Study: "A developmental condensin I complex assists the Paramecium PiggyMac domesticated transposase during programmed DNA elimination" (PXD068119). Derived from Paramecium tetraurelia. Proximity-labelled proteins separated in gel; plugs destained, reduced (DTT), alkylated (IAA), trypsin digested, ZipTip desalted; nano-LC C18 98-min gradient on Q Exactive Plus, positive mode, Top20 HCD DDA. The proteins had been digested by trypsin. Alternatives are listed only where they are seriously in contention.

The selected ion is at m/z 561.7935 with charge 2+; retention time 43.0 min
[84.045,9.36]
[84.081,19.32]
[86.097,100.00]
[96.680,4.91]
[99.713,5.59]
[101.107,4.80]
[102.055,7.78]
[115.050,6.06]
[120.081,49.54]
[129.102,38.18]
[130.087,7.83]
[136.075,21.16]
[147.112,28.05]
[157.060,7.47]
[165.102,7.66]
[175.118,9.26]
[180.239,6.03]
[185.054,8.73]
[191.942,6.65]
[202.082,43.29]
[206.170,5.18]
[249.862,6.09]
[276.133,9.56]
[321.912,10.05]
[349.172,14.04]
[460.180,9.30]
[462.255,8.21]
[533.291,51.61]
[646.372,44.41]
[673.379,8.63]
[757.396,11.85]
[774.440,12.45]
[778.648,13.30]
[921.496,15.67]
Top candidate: SNFQIAISDK
Conf.: 99%
Lower-ranked matches: n/a
Mods: none | Calculated monoisotopic mass: 1121.5717 Da | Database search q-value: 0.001 | Observed mass: 1121.572 Da | Residues whose order the peaks leave open: S1-N2, S8-D9
Fragment ions: 86.097 (L/I immonium) | 533.291 (y5) | 120.081 (F immonium) | 646.372 (y6) | 202.082 (b2) | 129.102 (y1-H2O) | 147.112 (y1) | 84.081 (K-NH3 immonium) | 921.496 (y8) | 349.172 (y3) | 774.440 (y7) | 757.396 (b7-NH3) | 276.133 (internal FQ) | 84.045 (Q-NH3 immonium) | 460.180 (b4-NH3) | 185.054 (b2-NH3) | 462.255 (y4) | 130.087 (y1-NH3) | 101.107 (K immonium)